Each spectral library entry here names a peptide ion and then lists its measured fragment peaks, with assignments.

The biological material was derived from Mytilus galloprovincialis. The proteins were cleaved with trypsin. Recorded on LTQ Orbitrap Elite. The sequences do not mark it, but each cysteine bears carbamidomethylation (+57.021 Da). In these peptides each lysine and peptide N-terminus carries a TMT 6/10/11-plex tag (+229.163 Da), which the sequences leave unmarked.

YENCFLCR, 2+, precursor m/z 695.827
120.08 16 imm(F)
132.14 5
133.04 9 imm(C(cam))
136.08 5 imm(Y)
173.15 5
175.12 12 y1
188.16 5
230.17 48 tag ion
248.18 3
251.25 93
253.24 76
253.25 10
255.25 6
257.25 74
259.26 7
261.27 100
318.12 7 y2-17
327.13 3
331.22 5
335.15 4 y2
365.24 3 a1
376.28 10
393.23 6 b1
404.12 3
432.26 4
448.23 4 y3
460.26 21
494.28 3 a2
522.28 8 b2
545.35 3
573.34 11
603.40 5
636.32 14 b3
644.35 3
705.34 7
755.34 3 y5
768.35 13 a4
786.42 4
792.44 4
796.35 23 b4
815.48 11
852.34 4 y6-17
855.01 3
869.37 7 y6
915.42 9 a5
943.41 10 b5
952.14 3
998.41 14 y7
1013.55 5
1014.13 4
1047.59 3
1070.46 3
1159.65 4
1161.47 4
1215.48 5
1215.67 5
1217.68 3
1219.50 4
1232.52 28
1232.69 5
1233.69 13
1234.53 39
1236.53 12
1270.30 3
Probability correct: 99%

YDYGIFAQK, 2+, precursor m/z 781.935
110.07 3
120.08 3 imm(F)
136.08 5 imm(Y)
173.15 3
175.12 4
176.16 3
186.15 2
188.16 6
230.17 70 tag ion
232.14 3
242.11 2
251.25 100
253.24 78
255.25 8
257.25 81
261.27 83
279.10 3
336.12 5 int DYG
349.31 4
365.24 9 a1
376.28 16 y1
393.24 6 b1
421.21 3
429.09 2
436.28 5
487.31 3 y2-17
504.33 13 y2
508.26 38 b2
575.37 17 y3
643.33 5 a3
671.32 13 b3
687.56 2
722.44 24 y4
728.35 45 b4
813.43 21 a5
828.75 2
835.53 4 y5
841.43 25 b5
872.63 2
892.54 12 y6
910.01 2
914.01 3
922.83 2
960.51 10 a6
965.41 2
973.85 3
988.50 24 b6
993.88 2
1031.53 4
1055.61 9 y7
1059.53 13 b7
1170.63 6 y8
1187.58 8 b8
1205.61 5
1206.59 4
1207.06 2
1258.36 3
1333.69 6
1388.71 5
1404.74 9
1405.73 25
1407.75 12
1408.74 18
1536.54 4
Probability correct: 99%

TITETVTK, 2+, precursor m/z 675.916
110.07 2
132.14 2
173.15 4
175.16 7
186.15 2
188.16 6
230.17 56 tag ion
231.10 3
248.18 2
251.25 88
257.25 100
261.27 87
287.19 6
303.22 10 a1
331.22 35 b1
332.14 2 int TET
359.65 2
376.28 16 y1
400.27 2
416.31 7 a2
426.29 2 b2-18
444.30 13 b2
477.32 18 y2
532.51 3
545.35 13 b3
565.89 2
576.39 8 y3
646.39 5
731.41 3
733.80 2
747.44 5 a5
757.43 3 b5-18
775.44 31 b5
778.36 2
788.04 2
803.51 2
806.48 15 y5
823.56 2
846.51 5 a6
856.49 5 b6-18
874.51 12 b6
892.81 2
907.53 27 y6
975.55 5 b7
993.56 4
1007.56 2
1020.61 14 y7
1121.66 11
1122.65 5
1148.66 4
1149.66 6
1151.68 5
1157.98 3
1158.66 4
1175.67 8
1177.70 4
1178.68 4
1192.70 30
1194.70 75
1196.71 18
1199.73 3
1213.09 3
1311.90 3
1350.82 12 p
Probability correct: 98%